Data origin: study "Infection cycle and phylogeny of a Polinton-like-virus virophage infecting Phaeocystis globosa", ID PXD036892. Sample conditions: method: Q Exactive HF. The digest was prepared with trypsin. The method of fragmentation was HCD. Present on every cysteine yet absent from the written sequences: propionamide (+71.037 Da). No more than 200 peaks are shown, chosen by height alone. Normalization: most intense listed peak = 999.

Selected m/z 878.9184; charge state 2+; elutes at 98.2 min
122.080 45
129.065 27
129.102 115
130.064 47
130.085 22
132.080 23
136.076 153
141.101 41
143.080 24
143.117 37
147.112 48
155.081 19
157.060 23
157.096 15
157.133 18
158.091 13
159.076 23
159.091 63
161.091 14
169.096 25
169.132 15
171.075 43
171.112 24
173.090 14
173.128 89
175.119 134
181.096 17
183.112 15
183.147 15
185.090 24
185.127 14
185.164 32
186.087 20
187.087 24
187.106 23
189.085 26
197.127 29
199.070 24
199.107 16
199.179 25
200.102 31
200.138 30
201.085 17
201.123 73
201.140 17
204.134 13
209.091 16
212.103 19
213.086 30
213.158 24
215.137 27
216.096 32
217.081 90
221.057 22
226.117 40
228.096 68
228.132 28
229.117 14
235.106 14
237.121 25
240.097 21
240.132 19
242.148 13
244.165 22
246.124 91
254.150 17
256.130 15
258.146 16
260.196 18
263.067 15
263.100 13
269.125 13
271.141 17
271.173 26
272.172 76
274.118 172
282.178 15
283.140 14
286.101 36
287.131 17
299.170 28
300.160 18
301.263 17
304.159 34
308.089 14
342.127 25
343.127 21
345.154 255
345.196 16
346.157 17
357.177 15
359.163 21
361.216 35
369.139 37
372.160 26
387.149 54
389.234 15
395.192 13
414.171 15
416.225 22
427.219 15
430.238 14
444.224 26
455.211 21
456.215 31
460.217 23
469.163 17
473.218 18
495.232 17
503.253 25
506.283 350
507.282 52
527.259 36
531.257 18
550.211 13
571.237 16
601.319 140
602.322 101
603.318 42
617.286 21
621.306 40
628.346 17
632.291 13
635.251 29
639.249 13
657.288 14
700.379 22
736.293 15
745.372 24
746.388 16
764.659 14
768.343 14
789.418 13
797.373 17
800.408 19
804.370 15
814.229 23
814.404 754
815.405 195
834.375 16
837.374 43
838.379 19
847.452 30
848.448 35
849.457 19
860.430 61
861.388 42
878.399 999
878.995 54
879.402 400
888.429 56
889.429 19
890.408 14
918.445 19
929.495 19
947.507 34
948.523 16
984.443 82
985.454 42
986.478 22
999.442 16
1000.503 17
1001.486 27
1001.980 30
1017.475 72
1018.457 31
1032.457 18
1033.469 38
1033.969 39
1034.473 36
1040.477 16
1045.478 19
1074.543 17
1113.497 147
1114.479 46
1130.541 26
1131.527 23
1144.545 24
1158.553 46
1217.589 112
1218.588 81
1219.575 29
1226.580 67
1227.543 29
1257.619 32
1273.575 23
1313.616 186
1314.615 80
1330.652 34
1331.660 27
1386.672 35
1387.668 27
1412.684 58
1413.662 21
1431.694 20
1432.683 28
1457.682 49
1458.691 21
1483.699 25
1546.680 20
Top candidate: SWAVSIEFTDDPHPR (confidence 99%)
Elemental formula: C79H113N21O25 | Monoisotopic mass: 1755.8216 Da | Mass error: +0.3 ppm | Share of listed intensity explained: 22% | Cleavages seen: 11 of 14 | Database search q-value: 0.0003 | Observed mass: 1755.822 Da | Residues whose order the peaks leave open: S1-W2, T9-D10, P12-H13
Fragment ions: y1 at 175.12, y2 at 272.17, y4 at 506.28, y5 at 621.31, y7 at 837.37, y8 at 984.44, y9 at 1113.50, y10 at 1226.58, y11 at 1313.62, y12 at 1412.68, y13 at 1483.70, b2 at 274.12, b3 at 345.15, b4 at 444.22, b5 at 531.26, y1-NH3 at 158.09, a2 at 246.12, int(AVS-H2O) at 240.13, int(AVS) at 258.15, imm. W at 159.09, b3 M+1 at 346.16, y4 M+1 at 507.28, y7 M+1 at 838.38, y8 M+1 at 985.45, y11 M+1 at 1314.62